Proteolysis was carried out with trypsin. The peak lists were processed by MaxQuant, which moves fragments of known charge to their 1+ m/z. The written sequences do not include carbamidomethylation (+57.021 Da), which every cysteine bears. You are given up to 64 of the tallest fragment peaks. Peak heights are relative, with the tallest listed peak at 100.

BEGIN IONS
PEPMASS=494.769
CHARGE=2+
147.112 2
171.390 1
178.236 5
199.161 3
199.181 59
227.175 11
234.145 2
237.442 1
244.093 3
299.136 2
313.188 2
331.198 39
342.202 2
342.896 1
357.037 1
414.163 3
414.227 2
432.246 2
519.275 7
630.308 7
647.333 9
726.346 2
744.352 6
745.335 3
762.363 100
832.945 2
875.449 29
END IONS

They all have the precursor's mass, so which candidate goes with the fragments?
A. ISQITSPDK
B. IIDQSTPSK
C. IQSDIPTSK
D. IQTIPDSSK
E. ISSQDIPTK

Choice B, IIDQSTPSK.

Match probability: 0.99
Assignments: y1 = 147.112; y2 = 234.145; y3 = 331.198; y4 = 432.246; y5 = 519.275; y6 = 647.333; y7 = 762.363; y8 = 875.449; b2 = 227.175; b3 = 342.202; y3-H2O = 313.188; y6-NH3 = 630.308; y7-H2O = 744.352; y7-NH3 = 745.335; a2 = 199.181; DQ internal = 244.093